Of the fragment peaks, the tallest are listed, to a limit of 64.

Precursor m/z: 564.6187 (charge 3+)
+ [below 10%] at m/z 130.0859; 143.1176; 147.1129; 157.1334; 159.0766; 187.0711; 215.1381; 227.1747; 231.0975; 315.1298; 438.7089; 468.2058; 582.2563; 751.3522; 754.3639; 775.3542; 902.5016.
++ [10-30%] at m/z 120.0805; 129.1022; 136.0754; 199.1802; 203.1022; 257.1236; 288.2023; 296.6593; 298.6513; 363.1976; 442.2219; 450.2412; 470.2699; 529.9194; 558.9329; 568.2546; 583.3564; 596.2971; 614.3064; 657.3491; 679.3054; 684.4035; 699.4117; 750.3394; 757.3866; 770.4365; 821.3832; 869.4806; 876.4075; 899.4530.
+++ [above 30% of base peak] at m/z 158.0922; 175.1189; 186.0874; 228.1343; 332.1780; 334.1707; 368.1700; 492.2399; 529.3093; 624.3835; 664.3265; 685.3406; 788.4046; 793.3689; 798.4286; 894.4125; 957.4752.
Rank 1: RGPMATAITETAESTR (0.99)
Modifications: none; Molecular formula: C68H118N22O26S; Cleavages seen: 9 of 15; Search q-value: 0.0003; From protein: Replication protein, putative (Pden_2912, A1B652); Protein's organism: Paracoccus denitrificans; Measured neutral mass: 1690.834 Da
Peaks accounted for:
m/z 175.1189: y1
m/z 363.1976: y3
m/z 492.2399: y4
m/z 664.3265: y6
m/z 793.3689: y7
m/z 894.4125: y8
m/z 442.2219: b4
m/z 614.3064: b6
m/z 685.3406: b7
m/z 798.4286: b8
m/z 450.2412: b9^2
m/z 158.0922: y1-17
m/z 775.3542: y7-18
m/z 876.4075: y8-18
m/z 438.7089: y8-18^2
m/z 596.2971: b6-18
m/z 298.6513: b6-18^2
m/z 334.1707: b7-18^2
m/z 657.3491: a7
m/z 770.4365: a8
m/z 203.1022: internal-TE-28
m/z 215.1381: internal-IT
m/z 231.0975: internal-TE

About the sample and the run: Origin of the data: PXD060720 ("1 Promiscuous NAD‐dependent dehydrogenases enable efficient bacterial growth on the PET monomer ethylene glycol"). Species of origin: Paracoccus denitrificans SD1. Sample conditions: material: cells. Digest: trypsin. Instrument: Orbitrap Exploris 480; fragmentation: HCD.